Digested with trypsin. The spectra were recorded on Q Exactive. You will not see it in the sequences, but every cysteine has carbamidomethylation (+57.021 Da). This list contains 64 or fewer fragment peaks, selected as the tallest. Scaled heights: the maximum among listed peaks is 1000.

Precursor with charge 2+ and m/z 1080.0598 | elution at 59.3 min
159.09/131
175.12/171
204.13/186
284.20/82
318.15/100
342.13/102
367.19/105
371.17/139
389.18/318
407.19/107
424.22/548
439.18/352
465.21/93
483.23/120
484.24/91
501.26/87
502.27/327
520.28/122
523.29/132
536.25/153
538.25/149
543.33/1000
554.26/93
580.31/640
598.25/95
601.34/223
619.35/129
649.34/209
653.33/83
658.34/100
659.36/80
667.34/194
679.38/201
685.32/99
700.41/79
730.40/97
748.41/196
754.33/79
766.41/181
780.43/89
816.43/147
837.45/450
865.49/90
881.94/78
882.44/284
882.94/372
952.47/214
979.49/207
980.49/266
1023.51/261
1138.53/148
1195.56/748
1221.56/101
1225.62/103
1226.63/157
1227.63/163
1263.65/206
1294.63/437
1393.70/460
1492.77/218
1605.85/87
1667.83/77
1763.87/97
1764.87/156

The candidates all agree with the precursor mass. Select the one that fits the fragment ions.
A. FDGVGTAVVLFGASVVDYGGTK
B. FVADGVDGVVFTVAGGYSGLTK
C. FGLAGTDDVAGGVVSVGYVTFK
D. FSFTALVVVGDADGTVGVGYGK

D (FSFTALVVVGDADGTVGVGYGK). Matched b and y ions per candidate: 0 for A, 0 for B, 1 for C and 19 for D.

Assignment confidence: confident
Labelled peaks: y2 at 204.13; y4 at 424.22; y5 at 523.29; y6 at 580.31; y7 at 679.38; y8 at 780.43; y9 at 837.45; y10 at 952.47; y11 at 1023.51; y12 at 1138.53; y13 at 1195.56; y14 at 1294.63; y15 at 1393.70; y16 at 1492.77; y17 at 1605.85; b5 at 554.26; b6 at 667.34; b7 at 766.41; b8 at 865.49; y4-NH3 at 407.19; b4-H2O at 465.21; b5-H2O at 536.25; b6-H2O at 649.34; b7-H2O at 748.41; int(ALV) at 284.20